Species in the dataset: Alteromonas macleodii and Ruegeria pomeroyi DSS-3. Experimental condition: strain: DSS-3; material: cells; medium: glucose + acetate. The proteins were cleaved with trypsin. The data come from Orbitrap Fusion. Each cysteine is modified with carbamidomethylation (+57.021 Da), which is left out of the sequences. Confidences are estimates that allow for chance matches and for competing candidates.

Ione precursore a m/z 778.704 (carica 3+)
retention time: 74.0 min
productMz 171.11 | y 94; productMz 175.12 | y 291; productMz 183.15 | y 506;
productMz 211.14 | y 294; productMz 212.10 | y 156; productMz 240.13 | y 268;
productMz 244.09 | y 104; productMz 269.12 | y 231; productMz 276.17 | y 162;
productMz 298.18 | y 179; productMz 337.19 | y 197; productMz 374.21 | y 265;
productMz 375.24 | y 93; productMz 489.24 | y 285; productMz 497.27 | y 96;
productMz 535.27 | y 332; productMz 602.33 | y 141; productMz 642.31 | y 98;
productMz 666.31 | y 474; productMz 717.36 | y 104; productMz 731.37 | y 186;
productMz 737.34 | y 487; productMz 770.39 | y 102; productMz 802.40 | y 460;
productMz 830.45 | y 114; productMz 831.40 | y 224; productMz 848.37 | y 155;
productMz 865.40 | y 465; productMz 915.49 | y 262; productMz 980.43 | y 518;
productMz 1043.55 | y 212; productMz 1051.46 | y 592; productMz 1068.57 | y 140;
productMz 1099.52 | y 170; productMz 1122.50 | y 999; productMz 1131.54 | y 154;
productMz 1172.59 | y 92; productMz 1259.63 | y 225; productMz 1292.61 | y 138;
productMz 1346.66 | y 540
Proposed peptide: EKGTVAMNPNGIAADQAMCVTR, probability 99%
Chemical formula: C94H160N30O33S3 | Backbone bonds with an ion: 14 of 21 | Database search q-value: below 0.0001 | From protein: Glycine betaine/proline ABC transporter, periplasmic substrate-binding protein (SPOA0231, Q5LKZ8) | Measured neutral mass: 2333.090 Da | Stretches of unproven order: E1-M7, P9-N10
Annotation: 171.11: internal VA, 175.12: y1, 212.10: internal NP, 240.13: b2-H2O, 244.09: internal DQ, 269.12: internal PNG, 276.17: y2, 375.24: y3, 497.27: b5-H2O, 535.27: y4, 666.31: y5, 717.36: b7, 737.34: y6, 831.40: b8, 848.37: y7-NH3, 865.40: y7, 980.43: y8, 1051.46: y9, 1099.52: b11, 1122.50: y10, 1292.61: y12
Apparently also in the isolation window: PLSSEQLAEIDAQR [z=2] - 211.14: b2, 298.18: b3, 374.21: y3, 489.24: y4, 602.33: y5, 642.31: b6, 731.37: y6, 802.40: y7, 915.49: y8, 1043.55: y9, 1172.59: y10, 1259.63: y11, 1346.66: y12